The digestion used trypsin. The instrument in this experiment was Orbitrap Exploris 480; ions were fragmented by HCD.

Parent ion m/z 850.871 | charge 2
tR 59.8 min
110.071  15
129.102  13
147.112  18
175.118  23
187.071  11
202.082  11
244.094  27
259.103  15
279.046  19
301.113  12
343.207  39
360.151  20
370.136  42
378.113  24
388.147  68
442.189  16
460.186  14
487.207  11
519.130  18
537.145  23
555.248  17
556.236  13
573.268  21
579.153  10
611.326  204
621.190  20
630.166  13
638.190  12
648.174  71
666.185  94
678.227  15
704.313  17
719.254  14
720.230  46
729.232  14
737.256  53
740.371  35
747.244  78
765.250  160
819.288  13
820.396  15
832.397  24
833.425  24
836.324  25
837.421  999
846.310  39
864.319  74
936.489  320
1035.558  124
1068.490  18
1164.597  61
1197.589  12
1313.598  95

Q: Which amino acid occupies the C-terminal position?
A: Arginine, symbol R.

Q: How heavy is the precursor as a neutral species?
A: 1699.727 Da, where the mass equals 2 times (m/z − 1.00728).

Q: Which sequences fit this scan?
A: SGGGEC[Methylthio]EVVPEPGNPAR - very high

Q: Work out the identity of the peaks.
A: 837.42 (y(8)) | 936.49 (y(9)) | 611.33 (y(6)) | 765.25 (b(8)) | 1035.56 (y(10)) | 1313.60 (y(12)) | 666.19 (b(7)) | 747.24 (b(8)-H2O) | 864.32 (b(9)) | 648.17 (b(7)-H2O) | 388.15 (b(5)) | 1164.60 (y(11)) | 737.26 (a(8)) | 370.14 (b(5)-H2O) | 846.31 (b(9)-H2O) | 343.21 (y(3)) | 740.37 (y(7)) | 244.09 (internal-GGE) | 836.32 (a(9)) | 378.11 (internal-C[Methylthio]EV) | 537.15 (b(6)) | 175.12 (y(1)) | 360.15 (a(5)) | 279.05 (internal-EC[Methylthio]) | 519.13 (b(6)-H2O) | 820.40 (y(8)-NH3) | 259.10 (b(4)) | 301.11 (internal-GGGE) | 638.19 (a(7)) | 187.07 (internal-GE) | 202.08 (b(3))

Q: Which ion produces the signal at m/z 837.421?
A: The ion at m/z 837.421 is y(8), corresponding to the last 8 residues (PEPGNPAR), charge 1+.

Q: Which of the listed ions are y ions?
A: y1, y3, y6, y7, y8, y9, y10, y11 and y12.

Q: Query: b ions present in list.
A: b3, b4, b5, b6, b7, b8 and b9.

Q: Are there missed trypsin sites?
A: No, none.